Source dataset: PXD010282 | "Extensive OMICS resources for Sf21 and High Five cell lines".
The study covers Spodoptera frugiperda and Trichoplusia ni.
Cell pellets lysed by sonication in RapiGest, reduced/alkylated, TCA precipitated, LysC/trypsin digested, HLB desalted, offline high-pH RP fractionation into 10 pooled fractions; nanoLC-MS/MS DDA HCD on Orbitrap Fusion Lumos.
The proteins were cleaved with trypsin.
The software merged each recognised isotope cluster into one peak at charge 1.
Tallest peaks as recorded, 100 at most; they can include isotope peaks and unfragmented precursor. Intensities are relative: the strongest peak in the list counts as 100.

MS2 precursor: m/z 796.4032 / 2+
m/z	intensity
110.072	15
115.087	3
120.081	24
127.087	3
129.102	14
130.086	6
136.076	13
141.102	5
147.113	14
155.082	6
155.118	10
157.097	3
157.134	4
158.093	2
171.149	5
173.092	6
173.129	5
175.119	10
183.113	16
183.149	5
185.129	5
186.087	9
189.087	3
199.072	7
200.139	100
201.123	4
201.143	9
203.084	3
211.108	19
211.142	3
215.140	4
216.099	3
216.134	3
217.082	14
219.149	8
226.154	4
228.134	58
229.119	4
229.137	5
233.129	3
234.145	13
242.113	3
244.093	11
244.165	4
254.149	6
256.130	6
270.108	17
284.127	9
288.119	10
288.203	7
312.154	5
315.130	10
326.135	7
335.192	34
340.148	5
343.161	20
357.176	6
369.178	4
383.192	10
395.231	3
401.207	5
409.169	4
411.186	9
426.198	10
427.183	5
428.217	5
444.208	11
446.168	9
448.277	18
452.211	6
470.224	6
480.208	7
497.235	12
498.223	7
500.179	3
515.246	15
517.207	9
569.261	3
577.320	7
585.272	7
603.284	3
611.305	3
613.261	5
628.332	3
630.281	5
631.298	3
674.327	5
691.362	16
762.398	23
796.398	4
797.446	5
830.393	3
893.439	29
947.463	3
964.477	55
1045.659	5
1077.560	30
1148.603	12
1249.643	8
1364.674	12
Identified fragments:
mz,ion
147.11,y1 +K
234.15,y2 +S
335.19,y3 +T
448.28,y4 +I
577.32,y5 +E
691.36,y6 +N
762.40,y7 +A
893.44,y8 +M
964.48,y9 +A
1077.56,y10 +I
1148.60,y11 +A
1249.64,y12 +T
1364.67,y13 +D
228.13,b2 +NL
343.16,b3 +D
444.21,b4 +T
515.25,b5 +A
628.33,b6 +I
129.10,y1-H2O
130.09,y1-NH3
216.13,y2-H2O
211.11,b2-NH3
326.14,b3-NH3
426.20,b4-H2O
427.18,b4-NH3
497.24,b5-H2O
498.22,b5-NH3
611.31,b6-NH3
200.14,a2
796.40,prec^2
155.08,internal TA-H2O
157.13,internal AI-CO
158.09,internal AN-CO
173.09,internal TA
185.13,internal AI
186.09,internal AN
189.09,internal TS
199.07,internal DT-H2O
201.12,internal LD-CO
203.08,internal AM
215.14,internal IT
216.10,internal NE-CO
217.08,internal DT
229.12,internal LD
244.09,internal NE
270.11,internal DTA-H2O
288.12,internal DTA
315.13,internal ANE
357.18,internal NEI
428.22,internal ANEI
446.17,internal MANE
201.14,a2 M+1
229.14,b2 M+1
Putative IDs:
- NLDTAIAMANEITSK, probability 99%
Mods: none
Monoisotopic mass: 1590.7923 Da
Error: -0.3 ppm
Share of listed intensity explained: 71%
Bond coverage: 13 of 14